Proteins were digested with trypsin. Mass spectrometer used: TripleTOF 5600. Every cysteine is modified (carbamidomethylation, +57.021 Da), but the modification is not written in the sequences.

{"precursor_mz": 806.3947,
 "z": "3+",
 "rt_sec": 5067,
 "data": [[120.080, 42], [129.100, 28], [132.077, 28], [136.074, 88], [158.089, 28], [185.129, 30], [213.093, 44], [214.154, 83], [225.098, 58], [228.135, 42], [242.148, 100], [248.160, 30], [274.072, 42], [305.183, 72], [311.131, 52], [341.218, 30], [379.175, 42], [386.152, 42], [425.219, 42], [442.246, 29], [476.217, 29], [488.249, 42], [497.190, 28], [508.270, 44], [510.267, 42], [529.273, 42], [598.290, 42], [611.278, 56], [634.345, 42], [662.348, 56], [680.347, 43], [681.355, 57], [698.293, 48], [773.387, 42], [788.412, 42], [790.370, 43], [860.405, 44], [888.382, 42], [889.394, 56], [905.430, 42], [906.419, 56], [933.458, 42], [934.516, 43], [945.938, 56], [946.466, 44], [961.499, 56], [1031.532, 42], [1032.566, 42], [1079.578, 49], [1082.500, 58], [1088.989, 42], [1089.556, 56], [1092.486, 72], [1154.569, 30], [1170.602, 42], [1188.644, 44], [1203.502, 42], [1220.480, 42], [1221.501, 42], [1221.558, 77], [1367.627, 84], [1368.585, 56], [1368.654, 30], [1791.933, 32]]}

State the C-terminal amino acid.
Lysine, K.

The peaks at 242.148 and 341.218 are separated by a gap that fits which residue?
Spacing 99.070 -> valine (V), residue mass 99.068.

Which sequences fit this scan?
{"QIVWNGPVGVFEWDNFSHGTK": "firm"}

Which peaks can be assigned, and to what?
m/z 248.160: y2
m/z 305.183: y3
m/z 442.246: y4
m/z 529.273: y5
m/z 790.370: y7
m/z 1367.627: y11
m/z 860.405: y15++
m/z 945.938: y17++
m/z 242.148: b2
m/z 341.218: b3
m/z 425.219: y4-NH3
m/z 888.382: y8-NH3
m/z 1203.502: y10-NH3
m/z 510.267: b4-NH3
m/z 680.347: b6-H2O
m/z 1032.566: b10-H2O
m/z 214.154: a2
m/z 120.080: immonium F